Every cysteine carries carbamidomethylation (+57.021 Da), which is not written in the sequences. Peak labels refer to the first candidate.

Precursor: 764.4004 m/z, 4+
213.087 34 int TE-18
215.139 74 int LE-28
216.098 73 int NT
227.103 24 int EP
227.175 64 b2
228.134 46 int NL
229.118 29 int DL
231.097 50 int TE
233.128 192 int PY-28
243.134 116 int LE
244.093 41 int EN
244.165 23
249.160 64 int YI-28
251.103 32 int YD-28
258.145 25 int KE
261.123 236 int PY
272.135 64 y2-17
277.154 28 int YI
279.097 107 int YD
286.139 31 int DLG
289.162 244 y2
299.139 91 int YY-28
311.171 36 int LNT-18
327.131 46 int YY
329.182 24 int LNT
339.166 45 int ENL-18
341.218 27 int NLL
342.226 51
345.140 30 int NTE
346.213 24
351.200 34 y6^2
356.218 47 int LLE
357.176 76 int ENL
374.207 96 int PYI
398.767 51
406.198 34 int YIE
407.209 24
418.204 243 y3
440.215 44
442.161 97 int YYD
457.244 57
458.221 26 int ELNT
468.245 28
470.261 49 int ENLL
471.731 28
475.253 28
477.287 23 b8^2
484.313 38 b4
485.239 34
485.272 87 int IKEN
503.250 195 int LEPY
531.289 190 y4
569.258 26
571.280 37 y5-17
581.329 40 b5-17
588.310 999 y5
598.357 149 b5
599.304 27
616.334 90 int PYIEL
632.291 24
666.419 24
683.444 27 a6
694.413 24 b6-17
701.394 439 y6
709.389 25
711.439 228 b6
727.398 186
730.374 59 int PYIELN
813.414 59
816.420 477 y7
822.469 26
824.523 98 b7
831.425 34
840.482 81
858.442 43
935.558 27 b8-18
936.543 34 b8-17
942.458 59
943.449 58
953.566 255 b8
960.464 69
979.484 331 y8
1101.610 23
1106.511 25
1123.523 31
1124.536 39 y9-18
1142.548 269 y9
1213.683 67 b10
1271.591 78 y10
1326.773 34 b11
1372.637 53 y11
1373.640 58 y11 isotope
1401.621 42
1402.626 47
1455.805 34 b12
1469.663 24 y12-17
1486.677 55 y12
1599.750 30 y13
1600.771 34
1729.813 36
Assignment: LIKENLLEPYIELNTEYYDLGLENR
Estimated probability: 99%
Runners-up: n/a
Mods: none; Calculated mass: 3053.5597 Da; Share of listed intensity explained: 84%; Bonds covered: 20 of 24; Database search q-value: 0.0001; Protein: Isocitrate dehydrogenase [NADP] (Cthe_0285, A3DC45); Organism: Acetivibrio thermocellus; Observed mass: 3053.572 Da

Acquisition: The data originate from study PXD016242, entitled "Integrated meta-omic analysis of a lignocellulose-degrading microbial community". The sample: organism: SEM1b microbial consortium (Ruminiclostridium thermocellum, Coprothermobacter proteolyticus, Methanothermobacter thermautotrophicus and others); material: cells from culture; medium: spruce cellulose medium; time: 23 h. Digestion: trypsin. Instrument = Q Exactive; fragmentation = HCD.